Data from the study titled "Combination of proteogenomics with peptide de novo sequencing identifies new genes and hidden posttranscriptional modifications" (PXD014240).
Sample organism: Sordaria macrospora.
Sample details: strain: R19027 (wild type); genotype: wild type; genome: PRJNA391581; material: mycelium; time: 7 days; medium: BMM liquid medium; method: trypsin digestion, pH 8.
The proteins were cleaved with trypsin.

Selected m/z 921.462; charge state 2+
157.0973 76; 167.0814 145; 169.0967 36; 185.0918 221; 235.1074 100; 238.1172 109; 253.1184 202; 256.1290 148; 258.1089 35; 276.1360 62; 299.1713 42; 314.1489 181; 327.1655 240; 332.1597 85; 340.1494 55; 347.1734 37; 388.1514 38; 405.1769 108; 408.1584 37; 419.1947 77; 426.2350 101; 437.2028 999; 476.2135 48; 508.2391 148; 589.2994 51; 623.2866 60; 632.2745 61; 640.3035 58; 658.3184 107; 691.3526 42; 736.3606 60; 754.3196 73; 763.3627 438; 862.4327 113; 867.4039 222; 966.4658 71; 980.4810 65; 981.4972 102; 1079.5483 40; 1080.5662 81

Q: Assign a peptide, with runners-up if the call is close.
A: LAFQEFMIVPSAAPSFS (near certain)

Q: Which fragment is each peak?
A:
437.2028	y4
763.3627	y8
327.1655	PSAA internal
867.4039	b7
185.0918	PS internal
253.1184	y2
314.1489	PSF-H2O internal
508.2391	y5
256.1290	PSA internal
167.0814	PS-H2O internal
862.4327	y9
238.1172	PSA-H2O internal
405.1769	FQE internal
235.1074	y2-H2O
332.1597	PSF internal
419.1947	y4-H2O
157.0973	PS-CO internal
980.4810	b8
276.1360	FQ internal
736.3606	b6
340.1494	y3
589.2994	b5
476.2135	AFQE internal
1079.5483	b9
408.1584	EFM internal
347.1734	AFQ internal
169.0967	AP internal
258.1089	QE internal

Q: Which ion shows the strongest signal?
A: The peak at m/z 437.2028 belongs to y4, i.e. the last 4 residues (PSFS), charge 1+.

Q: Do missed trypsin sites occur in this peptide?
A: None present.

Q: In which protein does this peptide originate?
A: Enolase (SMACR_00379, A0A8S8ZQ61), residues 164 to 180.

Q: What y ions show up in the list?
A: y2, y3, y4, y5, y8 and y9.